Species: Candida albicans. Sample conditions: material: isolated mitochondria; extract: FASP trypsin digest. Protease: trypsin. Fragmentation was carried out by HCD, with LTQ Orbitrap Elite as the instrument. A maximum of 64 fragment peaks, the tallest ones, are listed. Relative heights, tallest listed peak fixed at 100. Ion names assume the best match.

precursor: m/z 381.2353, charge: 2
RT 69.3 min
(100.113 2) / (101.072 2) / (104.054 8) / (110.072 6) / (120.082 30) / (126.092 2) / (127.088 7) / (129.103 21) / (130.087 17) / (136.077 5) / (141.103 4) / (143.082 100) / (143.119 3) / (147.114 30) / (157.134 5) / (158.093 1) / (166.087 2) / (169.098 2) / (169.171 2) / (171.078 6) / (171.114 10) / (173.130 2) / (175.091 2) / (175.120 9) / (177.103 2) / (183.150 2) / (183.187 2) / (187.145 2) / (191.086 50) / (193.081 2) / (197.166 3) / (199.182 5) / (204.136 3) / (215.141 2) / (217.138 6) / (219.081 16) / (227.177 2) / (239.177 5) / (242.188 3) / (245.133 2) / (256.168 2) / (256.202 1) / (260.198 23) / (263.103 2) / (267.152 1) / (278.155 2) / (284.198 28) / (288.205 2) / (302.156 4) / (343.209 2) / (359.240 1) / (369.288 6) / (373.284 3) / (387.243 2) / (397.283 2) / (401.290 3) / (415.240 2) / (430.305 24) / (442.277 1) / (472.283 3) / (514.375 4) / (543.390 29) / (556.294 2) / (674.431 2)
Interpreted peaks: 104.054 -> imm M | 129.103 -> y1-18 | 130.087 -> y1-17 | 147.114 -> y1 | 191.086 -> a2 | 219.081 -> b2 | 242.188 -> y2-18 | 260.198 -> y2 | 284.198 -> internal IGL | 302.156 -> internal MIG | 373.284 -> y3 | 397.283 -> internal IGLI | 415.240 -> internal MIGL | 430.305 -> y4 | 543.390 -> y5 | 674.431 -> y6
Match: SMIGLIK [0.98]
Modifications: none
Monoisotopic mass: 760.4517 Da
Mass error: +5.7 ppm
Explained intensity: 49%
Bonds covered: 6 of 6
Source protein: C2H2-type domain-containing protein (ZMS1, Q5AKV1)
Protein positions: 723-729
Order not fixed by the main ion series: none